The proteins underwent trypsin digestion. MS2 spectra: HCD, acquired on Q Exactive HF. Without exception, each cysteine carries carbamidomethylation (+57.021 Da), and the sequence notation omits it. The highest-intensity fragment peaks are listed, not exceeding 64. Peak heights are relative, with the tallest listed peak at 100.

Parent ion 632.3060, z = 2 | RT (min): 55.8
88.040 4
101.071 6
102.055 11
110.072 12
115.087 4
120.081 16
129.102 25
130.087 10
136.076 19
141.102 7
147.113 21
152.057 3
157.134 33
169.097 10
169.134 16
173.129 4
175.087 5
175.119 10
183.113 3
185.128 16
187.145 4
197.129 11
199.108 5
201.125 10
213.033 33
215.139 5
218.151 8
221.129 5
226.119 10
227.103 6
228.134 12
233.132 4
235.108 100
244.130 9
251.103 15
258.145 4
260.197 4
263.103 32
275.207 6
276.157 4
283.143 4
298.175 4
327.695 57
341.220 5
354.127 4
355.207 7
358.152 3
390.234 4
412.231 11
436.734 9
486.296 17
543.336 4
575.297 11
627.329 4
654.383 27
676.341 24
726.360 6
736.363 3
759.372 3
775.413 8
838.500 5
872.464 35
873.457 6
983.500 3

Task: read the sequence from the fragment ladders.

The 2+ precursor at m/z 632.3060 corresponds to a neutral mass of 1262.597 Da.

y ladder, starting at 19.018 for water plus a proton, read from the C-terminus:
y1 147.113: +128.095 = K
y2 218.151: +71.038 = A
y3 355.207: +137.056 = H
y4 412.231: +57.024 = G
y5 575.297: +163.066 = Y
y6 676.341: +101.044 = T
y7 775.413: +99.072 = V
y8 872.464: +97.051 = P
MH+ - last y ion: 391.14 = a gap that this step does not resolve

Together the steps give <391.14>PVTYGHAK, with each open stretch written as its mass.

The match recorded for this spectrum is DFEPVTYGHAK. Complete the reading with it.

391.14 = DFE (calculated 391.138)
Its calculated mass is 1262.593 Da, and the precursor gives 1262.597.

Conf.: near certain
Assigned peaks: 88.040: a1+; 102.055: Imm-E; 110.072: Imm-H; 120.081: Imm-F; 129.102: y1-H2O+; 130.087: y1-NH3+; 136.076: Imm-Y; 147.113: y1+; 169.134: PV-CO internal; 197.129: PV internal; 199.108: EP-CO internal; 201.125: y2-NH3+; 218.151: y2+; 227.103: EP internal; 235.108: a2+; 263.103: b2+; 298.175: PVT internal; 355.207: y3+; 358.152: YGH internal; 412.231: y4+; 436.734: y8++; 575.297: y5+; 676.341: y6+; 775.413: y7+; 872.464: y8+; 983.500: y9-H2O+